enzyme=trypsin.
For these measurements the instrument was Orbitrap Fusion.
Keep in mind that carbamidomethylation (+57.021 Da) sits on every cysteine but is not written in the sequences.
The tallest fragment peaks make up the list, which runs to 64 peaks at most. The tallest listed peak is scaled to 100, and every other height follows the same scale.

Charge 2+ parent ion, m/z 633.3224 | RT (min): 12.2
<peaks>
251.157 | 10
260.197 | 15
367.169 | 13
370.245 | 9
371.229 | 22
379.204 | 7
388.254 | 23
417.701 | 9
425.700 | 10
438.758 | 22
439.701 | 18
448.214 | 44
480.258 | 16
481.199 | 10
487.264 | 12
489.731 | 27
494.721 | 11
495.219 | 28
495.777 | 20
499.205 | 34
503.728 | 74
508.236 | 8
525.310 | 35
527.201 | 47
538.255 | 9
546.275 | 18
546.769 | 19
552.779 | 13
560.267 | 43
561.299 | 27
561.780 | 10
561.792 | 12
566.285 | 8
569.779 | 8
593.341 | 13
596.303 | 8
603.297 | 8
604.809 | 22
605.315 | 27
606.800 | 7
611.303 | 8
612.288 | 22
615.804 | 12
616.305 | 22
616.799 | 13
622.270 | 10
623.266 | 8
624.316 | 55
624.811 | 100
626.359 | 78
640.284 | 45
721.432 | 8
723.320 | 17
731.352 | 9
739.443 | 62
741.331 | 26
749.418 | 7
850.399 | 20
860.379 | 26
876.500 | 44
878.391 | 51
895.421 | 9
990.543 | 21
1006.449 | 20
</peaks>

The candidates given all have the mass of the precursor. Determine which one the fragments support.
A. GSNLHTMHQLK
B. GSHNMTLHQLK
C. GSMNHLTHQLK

Option C: GSMNHLTHQLK. Matched fragment ions of the b and y series: 12 for A, 13 for B and 19 for C.

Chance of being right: 99%
Matched peaks:
260.197 → y2
367.169 → int THQ
370.245 → y3-H2O
371.229 → y3-NH3
388.254 → y3
438.758 → y7++
439.701 → b8++
480.258 → int LTHQ
487.264 → y8-NH3++
494.721 → b9-H2O++
495.219 → b9-NH3++
495.777 → y8++
499.205 → a5
503.728 → b9++
525.310 → y4
527.201 → b5
552.779 → y9-NH3++
560.267 → b10++
561.299 → y9++
596.303 → y10-NH3++
604.809 → y10++
605.315 → y10++ isotope
612.288 → a6
622.270 → b6-H2O
624.316 → precursor-H2O++
624.811 → precursor-NH3++
626.359 → y5
640.284 → b6
721.432 → y6-H2O
723.320 → b7-H2O
739.443 → y6
741.331 → b7
850.399 → a8
860.379 → b8-H2O
876.500 → y7
878.391 → b8
990.543 → y8
1006.449 → b9